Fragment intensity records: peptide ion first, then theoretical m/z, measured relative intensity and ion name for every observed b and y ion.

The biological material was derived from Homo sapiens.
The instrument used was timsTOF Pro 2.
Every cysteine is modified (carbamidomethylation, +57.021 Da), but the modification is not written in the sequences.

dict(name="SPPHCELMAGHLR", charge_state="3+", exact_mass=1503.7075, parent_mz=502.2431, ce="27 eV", mzs=np.array([476.704,482.283,553.320,660.819,684.361,708.277,709.345,821.361,926.488,1223.577]), intensities=np.array([82,65,100,49,61,30,60,70,42,52]), ion=["b8++","y4","y5","y11++","y6","b6","y12++","b7","y8","y10"])

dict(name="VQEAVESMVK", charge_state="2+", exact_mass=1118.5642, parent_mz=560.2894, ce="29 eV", mzs=np.array([357.177,464.254,593.296,692.365,763.402,892.444,1020.503]), intensities=np.array([100,60,84,63,84,95,31]), ion=["b3","y4","y5","y6","y7","y8","y9"])

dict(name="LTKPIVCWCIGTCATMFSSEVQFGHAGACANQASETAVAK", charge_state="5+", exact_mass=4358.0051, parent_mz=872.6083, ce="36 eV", mzs=np.array([218.150,489.303,579.794,705.378,776.415,812.470,830.904,904.473,946.948,959.447,1018.516,1158.580,1234.069,1271.664]), intensities=np.array([100,61,68,67,56,70,65,51,47,51,28,38,27,33]), ion=["y2","y5","b9++","y7","y8","b7","b14++","y9","b16++","y19++","y10","b9","y24++","b10"])

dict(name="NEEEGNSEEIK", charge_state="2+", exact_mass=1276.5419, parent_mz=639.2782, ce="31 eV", mzs=np.array([244.093,373.135,389.239,502.178,518.282,605.314,719.357,776.378,905.421,1034.464]), intensities=np.array([52,100,14,50,46,36,86,24,77,25]), ion=["b2","b3","y3","b4","y4","y5","y6","y7","y8","y9"])

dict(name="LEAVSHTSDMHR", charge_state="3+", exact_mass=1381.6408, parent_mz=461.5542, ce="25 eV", mzs=np.array([243.134,312.178,442.196,443.218,485.712,535.246,558.245,570.764,635.286,645.277,746.325,883.384,970.416]), intensities=np.array([40,24,49,23,35,21,25,42,100,26,36,32,15]), ion=["b2","y2","y7++","y3","y8++","y9++","y4","y10++","y11++","y5","y6","y7","y8"])

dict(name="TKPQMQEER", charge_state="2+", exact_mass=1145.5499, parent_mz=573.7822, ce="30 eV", mzs=np.array([561.263,586.302,692.303,820.362,843.403,917.415]), intensities=np.array([47,48,41,22,60,100]), ion=["y4","b5","y5","y6","b7","y7"])

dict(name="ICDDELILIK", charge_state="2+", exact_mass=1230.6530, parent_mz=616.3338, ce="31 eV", mzs=np.array([373.281,486.365,504.176,633.218,728.492,746.303,843.519,859.387,958.546,1118.576]), intensities=np.array([49,76,65,56,42,77,72,58,32,100]), ion=["y3","y4","b4","b5","y6","b6","y7","b7","y8","y9"])

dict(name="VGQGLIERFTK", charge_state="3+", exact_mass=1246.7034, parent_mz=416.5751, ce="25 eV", mzs=np.array([453.774,455.261,482.285,546.314,551.306,680.373,793.457,906.541,963.562]), intensities=np.array([52,100,80,90,25,46,57,65,73]), ion=["y7++","b5","y8++","y9++","b10++","y5","y6","y7","y8"])

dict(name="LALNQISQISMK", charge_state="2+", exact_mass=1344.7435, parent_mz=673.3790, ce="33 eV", mzs=np.array([365.185,412.255,478.269,606.328,693.360,806.444,934.503,981.573,1048.546,1161.630]), intensities=np.array([79,100,50,95,63,50,53,45,56,50]), ion=["y3","b4","y4","y5","y6","y7","y8","b9","y9","y10"])